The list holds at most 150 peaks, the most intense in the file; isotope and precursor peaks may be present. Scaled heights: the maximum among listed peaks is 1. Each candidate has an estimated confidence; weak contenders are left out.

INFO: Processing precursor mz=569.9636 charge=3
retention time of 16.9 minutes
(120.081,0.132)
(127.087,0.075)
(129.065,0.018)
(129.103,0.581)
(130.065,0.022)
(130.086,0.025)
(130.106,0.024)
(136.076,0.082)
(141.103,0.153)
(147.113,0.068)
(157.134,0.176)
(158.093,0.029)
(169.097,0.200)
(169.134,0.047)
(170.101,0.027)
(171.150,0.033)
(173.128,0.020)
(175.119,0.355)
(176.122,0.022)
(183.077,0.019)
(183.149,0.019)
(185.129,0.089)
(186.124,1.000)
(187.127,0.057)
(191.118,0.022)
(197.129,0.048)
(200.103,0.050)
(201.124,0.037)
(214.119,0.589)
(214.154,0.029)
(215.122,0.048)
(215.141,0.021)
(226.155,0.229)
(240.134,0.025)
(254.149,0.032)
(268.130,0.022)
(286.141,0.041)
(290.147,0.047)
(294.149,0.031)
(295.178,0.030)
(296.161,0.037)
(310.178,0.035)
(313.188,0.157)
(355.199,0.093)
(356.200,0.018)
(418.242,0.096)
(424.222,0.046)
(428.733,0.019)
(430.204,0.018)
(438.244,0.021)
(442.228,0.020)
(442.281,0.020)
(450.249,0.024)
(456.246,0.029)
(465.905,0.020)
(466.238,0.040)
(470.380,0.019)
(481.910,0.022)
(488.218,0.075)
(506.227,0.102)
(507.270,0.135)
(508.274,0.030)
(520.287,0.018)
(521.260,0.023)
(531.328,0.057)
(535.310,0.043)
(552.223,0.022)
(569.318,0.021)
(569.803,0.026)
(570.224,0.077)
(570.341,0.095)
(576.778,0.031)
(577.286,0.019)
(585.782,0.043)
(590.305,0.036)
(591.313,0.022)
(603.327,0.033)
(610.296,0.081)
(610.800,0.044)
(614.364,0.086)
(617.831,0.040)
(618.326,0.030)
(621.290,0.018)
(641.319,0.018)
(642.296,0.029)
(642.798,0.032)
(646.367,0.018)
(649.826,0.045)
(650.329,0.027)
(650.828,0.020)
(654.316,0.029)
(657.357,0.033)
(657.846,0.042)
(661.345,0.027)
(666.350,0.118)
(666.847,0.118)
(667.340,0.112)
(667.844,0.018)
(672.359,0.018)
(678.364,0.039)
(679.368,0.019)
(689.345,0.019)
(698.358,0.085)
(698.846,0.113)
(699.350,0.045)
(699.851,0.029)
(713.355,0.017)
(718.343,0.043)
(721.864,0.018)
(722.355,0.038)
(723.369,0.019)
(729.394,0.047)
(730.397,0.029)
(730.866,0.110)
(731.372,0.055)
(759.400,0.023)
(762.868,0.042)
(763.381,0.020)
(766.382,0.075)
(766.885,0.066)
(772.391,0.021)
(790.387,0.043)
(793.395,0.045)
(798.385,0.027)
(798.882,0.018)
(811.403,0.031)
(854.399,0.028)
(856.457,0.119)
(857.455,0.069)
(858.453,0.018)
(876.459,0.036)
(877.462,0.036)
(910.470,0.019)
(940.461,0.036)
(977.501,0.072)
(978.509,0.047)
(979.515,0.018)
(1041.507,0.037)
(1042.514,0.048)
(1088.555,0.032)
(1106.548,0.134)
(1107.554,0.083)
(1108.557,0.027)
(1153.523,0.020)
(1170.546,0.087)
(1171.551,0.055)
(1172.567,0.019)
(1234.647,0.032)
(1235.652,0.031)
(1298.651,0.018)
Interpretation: NVVPKETFDM(ox)IKDR - very strong, 99%
Mods: oxidation on M10
Molecular formula: C74H122N20O24S
Monoisotopic mass: 1706.8662 Da
Precursor mass error: +1.6 ppm
Share of listed intensity explained: 46%
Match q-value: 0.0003
Source protein: Uncharacterized protein (NITMOv2_0954, A0A0K2G8V4)
Protein positions: 211-224
Precursor neutral mass: 1706.869 Da
Order not shown by the fragments: N1-V2
Peak annotations:
175.119  y1
290.147  y2
418.242  y3
531.328  y4
678.364  y5
793.395  y6
940.461  y7
1041.507  y8
521.260  y8^2
1170.546  y9
585.782  y9^2
1298.651  y10
649.826  y10^2
698.358  y11^2
465.905  y11^3
214.119  b2
313.188  b3
158.093  y1-17
614.364  y5-64
729.394  y6-64
876.459  y7-64
1106.548  y9-64
1153.523  y9-17
576.778  y9-18^2
1234.647  y10-64
617.831  y10-64^2
641.319  y10-17^2
666.350  y11-64^2
689.345  y11-18^2
295.178  b3-18
296.161  b3-17
186.124  a2
355.199  int(PKE)
456.246  int(PKET)
718.343  int(PKETFD)
120.081  Imm-F
176.122  y1 13C
187.127  a2 13C
215.122  b2 13C
356.200  int(PKE) 13C
650.329  y10^2 13C
650.828  y10^2 13C2
666.847  y11-64^2 13C
679.368  y5 13C
730.397  y6-64 13C
877.462  y7-64 13C
1042.514  y8 13C
1107.554  y9-64 13C
1108.557  y9-64 13C2
1171.551  y9 13C
1235.652  y10-64 13C

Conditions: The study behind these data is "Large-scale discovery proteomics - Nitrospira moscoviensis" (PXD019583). Derived from Nitrospira moscoviensis. Proteins were subjected to digestion with trypsin. Instrument = Q Exactive.